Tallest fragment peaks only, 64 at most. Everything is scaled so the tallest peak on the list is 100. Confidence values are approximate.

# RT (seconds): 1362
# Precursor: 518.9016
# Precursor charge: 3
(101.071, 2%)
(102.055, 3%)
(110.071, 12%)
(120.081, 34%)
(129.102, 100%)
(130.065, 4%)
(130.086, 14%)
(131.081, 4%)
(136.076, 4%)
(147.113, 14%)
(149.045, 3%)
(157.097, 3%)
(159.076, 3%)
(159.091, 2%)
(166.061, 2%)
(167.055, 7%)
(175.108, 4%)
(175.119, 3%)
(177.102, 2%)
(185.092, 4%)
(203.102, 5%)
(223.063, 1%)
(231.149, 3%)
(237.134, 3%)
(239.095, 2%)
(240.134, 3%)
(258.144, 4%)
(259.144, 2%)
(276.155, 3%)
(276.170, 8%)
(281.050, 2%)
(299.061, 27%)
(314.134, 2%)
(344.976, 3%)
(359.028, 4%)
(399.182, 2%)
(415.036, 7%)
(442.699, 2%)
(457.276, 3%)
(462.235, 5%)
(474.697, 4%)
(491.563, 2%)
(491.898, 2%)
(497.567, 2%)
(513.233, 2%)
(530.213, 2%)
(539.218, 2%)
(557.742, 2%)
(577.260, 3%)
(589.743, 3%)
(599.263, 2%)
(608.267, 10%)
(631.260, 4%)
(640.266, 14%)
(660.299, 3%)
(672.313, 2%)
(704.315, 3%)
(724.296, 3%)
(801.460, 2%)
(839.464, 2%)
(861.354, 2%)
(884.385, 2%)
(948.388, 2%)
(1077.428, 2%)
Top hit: FKTTESHM[Oxidation]DWEK (prob. 99%)
Molecular formula: C68H99N17O23S
Monoisotopic mass: 1553.6820 Da
Mass error: +0.6 ppm
Bond coverage: 11 of 11
Protein match: Nucleolar transcription factor 1 (UBTF, P17480)
Protein positions: 46-57
Neutral mass: 1553.683 Da
Stretches of unproven order: none
Assigned peaks: imm. E 102.055, imm. H 110.071, imm. F 120.081, y1-H2O 129.102, y1-NH3 130.086, y1 147.113, imm. W 159.091, y2-H2O 258.144, b2-NH3 259.144, y2 276.155, b2 276.170, y7-CH4SO^2 442.699, y3 462.235, y7^2 474.697, p-CH4SO^3 497.567, y8-H2O^2 530.213, y8^2 539.218, y9-CH4SO^2 557.742, y4 577.260, y9^2 589.743, y5-CH4SO 660.299, y11-CH4SO^2 672.313, y11^2 704.315, y5 724.296, y6 861.354, y7-CH4SO 884.385, y7 948.388, y8 1077.428

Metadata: Biological source: Homo sapiens. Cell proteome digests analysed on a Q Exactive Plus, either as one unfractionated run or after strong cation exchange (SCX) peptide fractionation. Conditions of this sample: method: strong cation exchange fractionation; extract: strong cation exchange peptide fraction; fraction: SCX fraction X. Proteins were subjected to digestion with trypsin. Fragmentation = HCD.